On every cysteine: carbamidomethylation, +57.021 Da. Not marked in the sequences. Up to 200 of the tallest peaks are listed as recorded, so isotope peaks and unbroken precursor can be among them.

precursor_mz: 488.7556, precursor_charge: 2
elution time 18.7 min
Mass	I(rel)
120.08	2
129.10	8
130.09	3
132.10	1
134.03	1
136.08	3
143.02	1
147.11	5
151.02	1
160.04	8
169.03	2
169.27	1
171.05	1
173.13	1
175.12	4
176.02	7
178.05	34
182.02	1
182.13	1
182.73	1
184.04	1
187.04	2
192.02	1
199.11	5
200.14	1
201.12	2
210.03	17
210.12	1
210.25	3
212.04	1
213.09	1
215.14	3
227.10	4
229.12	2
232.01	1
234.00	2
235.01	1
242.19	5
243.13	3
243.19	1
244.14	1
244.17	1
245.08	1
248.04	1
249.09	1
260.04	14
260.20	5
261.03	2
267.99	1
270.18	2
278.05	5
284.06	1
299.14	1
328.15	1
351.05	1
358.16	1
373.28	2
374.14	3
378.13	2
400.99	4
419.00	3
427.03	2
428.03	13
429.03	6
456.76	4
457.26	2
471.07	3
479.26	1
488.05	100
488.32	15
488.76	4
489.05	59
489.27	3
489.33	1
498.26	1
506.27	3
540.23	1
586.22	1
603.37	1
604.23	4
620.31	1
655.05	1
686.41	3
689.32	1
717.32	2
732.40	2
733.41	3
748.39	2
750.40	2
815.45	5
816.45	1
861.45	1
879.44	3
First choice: PEM(ox)TEILK, very strong, 99%
Modified residues: oxidation on M3
Theoretical neutral mass: 975.4947 Da
Mass error: +2.0 ppm
Explained intensity: 18%
Backbone bonds with an ion: 6 of 7
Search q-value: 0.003
Protein: Electron transfer flavoprotein subunit alpha, mitochondrial (Etfa, Q99LC5)
Specificity: one end was not made by the enzyme
Annotation:
* 129.10 = y1-H2O
* 130.09 = y1-NH3
* 147.11 = y1
* 199.11 = a2
* 227.10 = b2
* 242.19 = y2-H2O
* 243.19 = y2-H2O 13C
* 260.20 = y2
* 373.28 = y3
* 374.14 = b3
* 456.76 = prec-CH4SO++
* 457.26 = prec-CH4SO++ 13C
* 488.76 = prec++
* 540.23 = b5-CH4SO
* 586.22 = b5-H2O
* 603.37 = y5
* 604.23 = b5
* 686.41 = y6-CH4SO
* 689.32 = a6
* 717.32 = b6
* 732.40 = y6-H2O
* 750.40 = y6
* 815.45 = y7-CH4SO
* 816.45 = y7-CH4SO 13C
* 861.45 = y7-H2O
* 879.44 = y7

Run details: Sample source (organism): Mus musculus. The digesting enzyme was trypsin. Precursors were fragmented using HCD; instrument: Q Exactive.